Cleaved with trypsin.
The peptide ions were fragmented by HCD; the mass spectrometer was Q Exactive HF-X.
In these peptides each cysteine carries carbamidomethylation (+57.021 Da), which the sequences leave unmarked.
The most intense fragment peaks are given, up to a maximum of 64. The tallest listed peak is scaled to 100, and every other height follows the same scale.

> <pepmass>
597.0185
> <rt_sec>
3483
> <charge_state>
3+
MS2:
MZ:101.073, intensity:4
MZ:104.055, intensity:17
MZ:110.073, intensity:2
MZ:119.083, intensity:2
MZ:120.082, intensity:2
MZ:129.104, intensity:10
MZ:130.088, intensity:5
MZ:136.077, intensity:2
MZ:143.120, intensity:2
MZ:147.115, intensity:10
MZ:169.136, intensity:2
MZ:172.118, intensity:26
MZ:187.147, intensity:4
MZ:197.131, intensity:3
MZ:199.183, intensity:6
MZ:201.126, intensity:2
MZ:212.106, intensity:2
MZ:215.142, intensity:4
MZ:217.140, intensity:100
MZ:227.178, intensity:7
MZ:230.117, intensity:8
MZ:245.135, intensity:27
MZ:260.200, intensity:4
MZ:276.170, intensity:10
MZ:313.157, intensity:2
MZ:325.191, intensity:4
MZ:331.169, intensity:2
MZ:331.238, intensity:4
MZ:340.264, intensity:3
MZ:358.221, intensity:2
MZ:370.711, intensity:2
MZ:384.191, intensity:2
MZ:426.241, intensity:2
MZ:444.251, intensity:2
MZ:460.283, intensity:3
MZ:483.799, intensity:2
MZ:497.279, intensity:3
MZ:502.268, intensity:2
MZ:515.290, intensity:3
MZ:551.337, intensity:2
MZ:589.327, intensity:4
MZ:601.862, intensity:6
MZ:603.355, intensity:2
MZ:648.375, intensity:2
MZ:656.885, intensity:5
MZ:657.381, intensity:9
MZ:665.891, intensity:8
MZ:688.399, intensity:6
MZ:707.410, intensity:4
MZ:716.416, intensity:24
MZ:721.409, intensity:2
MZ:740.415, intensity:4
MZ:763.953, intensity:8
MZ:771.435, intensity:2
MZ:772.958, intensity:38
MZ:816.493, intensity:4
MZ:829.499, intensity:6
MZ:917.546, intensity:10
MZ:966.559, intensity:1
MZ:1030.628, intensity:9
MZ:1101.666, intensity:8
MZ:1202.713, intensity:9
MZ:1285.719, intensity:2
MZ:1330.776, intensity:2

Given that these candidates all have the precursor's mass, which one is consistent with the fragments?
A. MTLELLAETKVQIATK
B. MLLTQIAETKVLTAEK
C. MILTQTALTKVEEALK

MILTQTALTKVEEALK, labeled C. b and y ion matches: 3 for A, 11 for B and 20 for C.

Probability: 0.99
Marked peaks: 147.12 -> y1; 260.20 -> y2; 331.24 -> y3; 460.28 -> y4; 589.33 -> y5; 688.40 -> y6; 816.49 -> y7; 917.55 -> y8; 1030.63 -> y9; 1101.67 -> y10; 551.34 -> y10 2+; 1202.71 -> y11; 601.86 -> y11 2+; 1330.78 -> y12; 665.89 -> y12 2+; 716.42 -> y13 2+; 772.96 -> y14 2+; 829.50 -> y15 2+; 245.14 -> b2; 358.22 -> b3; 129.10 -> y1-H2O; 130.09 -> y1-NH3; 656.89 -> y12-H2O 2+; 657.38 -> y12-NH3 2+; 707.41 -> y13-H2O 2+; 763.95 -> y14-H2O 2+; 217.14 -> a2; 187.15 -> int LT-CO; 197.13 -> int LT-H2O; 199.18 -> int IL-CO; 212.11 -> int TQ-H2O; 215.14 -> int LT; 227.18 -> int IL; 230.12 -> int TQ; 444.25 -> int LTQT; 101.07 -> imm. Q; 104.06 -> imm. M